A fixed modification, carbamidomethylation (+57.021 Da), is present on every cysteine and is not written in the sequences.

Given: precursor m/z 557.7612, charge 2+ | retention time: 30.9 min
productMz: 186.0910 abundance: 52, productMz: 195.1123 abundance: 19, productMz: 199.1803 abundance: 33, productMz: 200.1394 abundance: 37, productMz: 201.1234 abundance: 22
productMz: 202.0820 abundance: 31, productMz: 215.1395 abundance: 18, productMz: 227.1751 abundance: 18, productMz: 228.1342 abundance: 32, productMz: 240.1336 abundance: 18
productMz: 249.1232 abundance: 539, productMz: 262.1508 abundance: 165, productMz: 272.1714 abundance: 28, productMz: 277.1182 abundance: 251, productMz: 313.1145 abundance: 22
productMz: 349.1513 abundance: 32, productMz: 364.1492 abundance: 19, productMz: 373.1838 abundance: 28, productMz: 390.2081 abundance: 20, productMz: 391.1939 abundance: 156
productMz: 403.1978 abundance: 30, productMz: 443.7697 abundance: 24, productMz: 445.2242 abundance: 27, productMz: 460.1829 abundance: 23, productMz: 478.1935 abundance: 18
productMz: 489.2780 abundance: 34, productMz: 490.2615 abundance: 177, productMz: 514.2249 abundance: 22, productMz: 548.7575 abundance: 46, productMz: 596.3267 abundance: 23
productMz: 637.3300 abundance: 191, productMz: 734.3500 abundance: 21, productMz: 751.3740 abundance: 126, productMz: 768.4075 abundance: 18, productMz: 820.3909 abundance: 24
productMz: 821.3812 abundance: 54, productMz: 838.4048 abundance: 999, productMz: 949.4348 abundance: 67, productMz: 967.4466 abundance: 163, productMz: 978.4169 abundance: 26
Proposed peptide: FESNFVESR
Conf.: very strong, 99%
Lower-ranked matches: none close
Mods: none
From protein: Putative vacuolar protein sorting-associated protein (CTHT_0068290, G0SH11)
Measured neutral mass: 1113.508 Da
Order taken from the database: S8-R9
Fragment annotation:
202.0820 → internal SN
249.1232 → a2
262.1508 → y2
277.1182 → b2
349.1513 → internal SNF
364.1492 → b3
373.1838 → y3-H2O
391.1939 → y3
460.1829 → b4-H2O
478.1935 → b4
490.2615 → y4
548.7575 → precursor-H2O(2+)
637.3300 → y5
734.3500 → y6-NH3
751.3740 → y6
820.3909 → y7-H2O
821.3812 → y7-NH3
838.4048 → y7
949.4348 → y8-H2O
967.4466 → y8

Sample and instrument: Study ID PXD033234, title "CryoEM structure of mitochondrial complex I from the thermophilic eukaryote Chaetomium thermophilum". Sampled organism(s): Thermochaetoides thermophila. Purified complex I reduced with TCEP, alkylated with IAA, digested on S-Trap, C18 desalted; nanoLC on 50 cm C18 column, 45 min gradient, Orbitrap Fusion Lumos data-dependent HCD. Digestion enzyme: trypsin. The fragmentation method was HCD, and the measurements were made on Orbitrap Fusion Lumos.